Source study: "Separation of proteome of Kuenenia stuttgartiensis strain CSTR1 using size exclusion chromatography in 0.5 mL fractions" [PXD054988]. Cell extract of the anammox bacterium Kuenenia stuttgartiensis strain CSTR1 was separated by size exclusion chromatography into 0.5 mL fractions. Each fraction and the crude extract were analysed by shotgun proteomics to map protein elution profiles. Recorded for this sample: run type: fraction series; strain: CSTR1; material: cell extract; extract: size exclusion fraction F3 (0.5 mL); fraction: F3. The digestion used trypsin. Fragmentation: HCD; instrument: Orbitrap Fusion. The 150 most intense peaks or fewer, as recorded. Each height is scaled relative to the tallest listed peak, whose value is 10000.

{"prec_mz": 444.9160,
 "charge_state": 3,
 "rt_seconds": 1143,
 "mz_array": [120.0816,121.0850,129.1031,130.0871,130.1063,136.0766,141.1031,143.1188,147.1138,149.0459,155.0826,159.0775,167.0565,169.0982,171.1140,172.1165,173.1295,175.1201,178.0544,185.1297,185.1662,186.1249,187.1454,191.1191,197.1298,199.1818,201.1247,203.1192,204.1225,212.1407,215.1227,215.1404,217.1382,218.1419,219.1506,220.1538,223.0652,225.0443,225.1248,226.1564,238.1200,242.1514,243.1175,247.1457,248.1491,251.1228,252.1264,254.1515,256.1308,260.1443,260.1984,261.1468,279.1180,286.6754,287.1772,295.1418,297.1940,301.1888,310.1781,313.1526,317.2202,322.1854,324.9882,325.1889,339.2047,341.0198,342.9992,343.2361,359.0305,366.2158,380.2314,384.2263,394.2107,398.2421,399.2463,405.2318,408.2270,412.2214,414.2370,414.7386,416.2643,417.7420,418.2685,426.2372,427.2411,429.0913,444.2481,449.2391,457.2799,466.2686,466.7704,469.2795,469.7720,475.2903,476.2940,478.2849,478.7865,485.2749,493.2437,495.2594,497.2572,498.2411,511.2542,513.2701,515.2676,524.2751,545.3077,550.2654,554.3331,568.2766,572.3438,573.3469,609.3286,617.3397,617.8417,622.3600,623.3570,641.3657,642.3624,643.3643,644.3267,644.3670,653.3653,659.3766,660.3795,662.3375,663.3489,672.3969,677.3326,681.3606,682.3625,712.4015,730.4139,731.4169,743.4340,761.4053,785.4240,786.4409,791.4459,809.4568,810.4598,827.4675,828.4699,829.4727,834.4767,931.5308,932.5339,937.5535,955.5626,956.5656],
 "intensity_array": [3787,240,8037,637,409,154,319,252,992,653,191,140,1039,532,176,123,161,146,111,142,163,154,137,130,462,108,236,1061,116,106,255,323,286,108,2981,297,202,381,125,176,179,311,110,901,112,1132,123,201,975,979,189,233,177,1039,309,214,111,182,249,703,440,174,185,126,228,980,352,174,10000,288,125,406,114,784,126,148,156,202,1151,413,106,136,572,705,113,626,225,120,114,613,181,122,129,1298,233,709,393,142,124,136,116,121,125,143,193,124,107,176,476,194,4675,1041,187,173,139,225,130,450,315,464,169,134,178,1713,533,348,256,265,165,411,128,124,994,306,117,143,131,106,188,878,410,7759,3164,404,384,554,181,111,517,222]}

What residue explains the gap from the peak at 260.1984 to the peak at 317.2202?
Delta = 57.0218; match: glycine (G) (residue mass 57.0215).

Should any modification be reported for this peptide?
No.

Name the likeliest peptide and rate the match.
VFMKPASPGTGIK (confidence 0.99)

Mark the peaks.
120.0816 [imm F]; 121.0850 [imm F isotope]; 129.1031 [y1-H2O]; 130.0871 [y1-NH3]; 130.1063 [y1-H2O isotope]; 141.1031 [internal-PA-CO]; 143.1188 [internal-GI-CO]; 147.1138 [y1]; 155.0826 [internal-PG]; 159.0775 [internal-AS]; 169.0982 [internal-PA]; 171.1140 [internal-GI]; 201.1247 [y4-NH3^2+]; 219.1506 [a2]; 220.1538 [a2 isotope]; 226.1564 [internal-KP]; 238.1200 [internal-PAS-H2O]; 247.1457 [b2]; 248.1491 [b2 isotope]; 251.1228 [internal-FM-CO]; 252.1264 [internal-FM-CO isotope]; 256.1308 [internal-PAS]; 260.1443 [internal-MK]; 260.1984 [y2]; 261.1468 [internal-MK isotope]; 279.1180 [internal-FM]; 286.6754 [y6^2+]; 287.1772 [y6^2+ isotope]; 297.1940 [internal-KPA]; 313.1526 [internal-ASPG]; 317.2202 [y3]; 384.2263 [internal-KPAS]; 405.2318 [y9-H2O^2+]; 414.2370 [y9^2+]; 414.7386 [y9^2+ isotope]; 418.2685 [y4]; 426.2372 [internal-PGTGI]; 427.2411 [internal-PGTGI isotope]; 449.2391 [b9-H2O^2+]; 457.2799 [y5-H2O]; 469.2795 [y10-H2O^2+]; 469.7720 [y10-NH3^2+]; 475.2903 [y5]; 476.2940 [y5 isotope]; 478.2849 [y10^2+]; 478.7865 [y10^2+ isotope]; 511.2542 [internal-PASPGT]; 554.3331 [y6-H2O]; 572.3438 [y6]; 573.3469 [y6 isotope]; 617.3397 [y12^2+]; 617.8417 [y12^2+ isotope]; 641.3657 [y7-H2O]; 659.3766 [y7]; 660.3795 [y7 isotope]; 712.4015 [y8-H2O]; 730.4139 [y8]; 731.4169 [y8 isotope]; 761.4053 [b7]; 809.4568 [y9-H2O]; 810.4598 [y9-H2O isotope]; 827.4675 [y9]; 828.4699 [y9 isotope]; 829.4727 [y9 2nd isotope]; 937.5535 [y10-H2O]; 955.5626 [y10]; 956.5656 [y10 isotope]

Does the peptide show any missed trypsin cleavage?
Zero.